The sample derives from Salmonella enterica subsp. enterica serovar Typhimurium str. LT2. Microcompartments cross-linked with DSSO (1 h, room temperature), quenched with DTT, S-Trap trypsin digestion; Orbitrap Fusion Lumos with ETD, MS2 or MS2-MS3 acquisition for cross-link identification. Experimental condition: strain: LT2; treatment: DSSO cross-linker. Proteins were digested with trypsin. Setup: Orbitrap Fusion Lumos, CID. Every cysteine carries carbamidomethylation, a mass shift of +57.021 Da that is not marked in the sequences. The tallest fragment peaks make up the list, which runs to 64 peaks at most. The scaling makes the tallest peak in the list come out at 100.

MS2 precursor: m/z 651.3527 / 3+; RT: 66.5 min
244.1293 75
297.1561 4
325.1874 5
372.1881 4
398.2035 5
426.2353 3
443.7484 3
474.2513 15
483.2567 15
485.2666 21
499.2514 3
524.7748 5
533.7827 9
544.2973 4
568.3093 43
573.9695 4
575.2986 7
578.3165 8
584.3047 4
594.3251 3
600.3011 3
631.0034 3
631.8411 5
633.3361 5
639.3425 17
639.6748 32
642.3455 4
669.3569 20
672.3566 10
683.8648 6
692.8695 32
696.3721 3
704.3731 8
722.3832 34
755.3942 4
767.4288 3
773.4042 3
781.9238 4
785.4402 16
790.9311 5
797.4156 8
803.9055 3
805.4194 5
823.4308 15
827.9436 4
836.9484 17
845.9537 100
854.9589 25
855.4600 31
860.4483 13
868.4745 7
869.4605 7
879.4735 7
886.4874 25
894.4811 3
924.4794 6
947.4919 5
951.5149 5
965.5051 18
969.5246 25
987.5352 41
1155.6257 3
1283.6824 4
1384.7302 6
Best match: TILSEQLTTPAQTPVQPQ
How sure: secure, 99%
Formula: C85H142N22O30 | Monoisotopic mass: 1951.0262 Da | Mass error: +5.1 ppm | Matched intensity: 41% | Measured neutral mass: 1951.036 Da | Residues the ladder does not order: T1-E5, P10-A11, P14-V15, P17-Q18
Fragment annotation: {"y2": 244.1293, "y3": 372.1881, "y5": 568.3093, "y6": 669.3569, "y7": 797.4156, "y9": 965.5051, "b5": 544.2973, "b6": 672.3566, "b7": 785.4402, "b8": 886.4874, "b9": 987.5352, "b11": 1155.6257, "b12": 1283.6824, "b13": 1384.7302, "y9-18": 947.4919, "b7-18": 767.4288, "b8-18": 868.4745, "b8-17": 869.4605, "b9-18": 969.5246, "internal PAQ": 297.1561, "internal PVQ": 325.1874, "internal TPAQ": 398.2035, "internal QTPV": 426.2353, "internal PAQTPV": 594.3251}